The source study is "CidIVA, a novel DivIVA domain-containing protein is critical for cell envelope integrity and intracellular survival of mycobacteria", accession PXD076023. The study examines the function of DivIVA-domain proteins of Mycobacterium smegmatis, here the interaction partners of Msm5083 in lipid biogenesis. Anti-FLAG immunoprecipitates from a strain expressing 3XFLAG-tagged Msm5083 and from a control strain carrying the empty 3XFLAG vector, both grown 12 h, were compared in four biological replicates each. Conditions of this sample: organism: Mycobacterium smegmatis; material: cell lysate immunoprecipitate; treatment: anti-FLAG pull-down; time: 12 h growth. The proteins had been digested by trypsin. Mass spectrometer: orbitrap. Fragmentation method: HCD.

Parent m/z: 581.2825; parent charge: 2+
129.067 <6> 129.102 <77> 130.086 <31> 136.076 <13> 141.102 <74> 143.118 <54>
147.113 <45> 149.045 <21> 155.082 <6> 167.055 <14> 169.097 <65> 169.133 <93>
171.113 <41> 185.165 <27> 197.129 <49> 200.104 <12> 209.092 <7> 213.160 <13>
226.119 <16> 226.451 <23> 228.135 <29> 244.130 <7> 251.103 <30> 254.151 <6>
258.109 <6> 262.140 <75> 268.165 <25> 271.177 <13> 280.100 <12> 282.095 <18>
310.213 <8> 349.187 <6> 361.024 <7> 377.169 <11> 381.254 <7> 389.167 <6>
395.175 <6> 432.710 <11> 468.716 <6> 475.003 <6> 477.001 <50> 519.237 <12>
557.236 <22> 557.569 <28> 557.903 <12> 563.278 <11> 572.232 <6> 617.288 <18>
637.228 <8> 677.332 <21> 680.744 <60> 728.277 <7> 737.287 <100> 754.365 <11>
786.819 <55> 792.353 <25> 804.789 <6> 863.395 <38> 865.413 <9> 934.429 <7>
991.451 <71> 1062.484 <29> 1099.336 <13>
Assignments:
* 129.102 = y1-H2O
* 130.086 = y1-NH3
* 143.118 = a2
* 147.113 = y1
* 171.113 = b2
* 200.104 = AGA internal
* 228.135 = b3
* 258.109 = AAD internal
* 349.187 = y3
* 677.332 = y6
* 792.353 = y7
* 863.395 = y8
* 934.429 = y9
* 991.451 = y10
* 1062.484 = y11
Assignment: VAGAADAQEVCK
ID confidence: very high
Modifications: none
Elemental formula: C47H80N14O18S
Mass error: +0.8 ppm
Explained intensity: 31%
Bond coverage: 8 of 11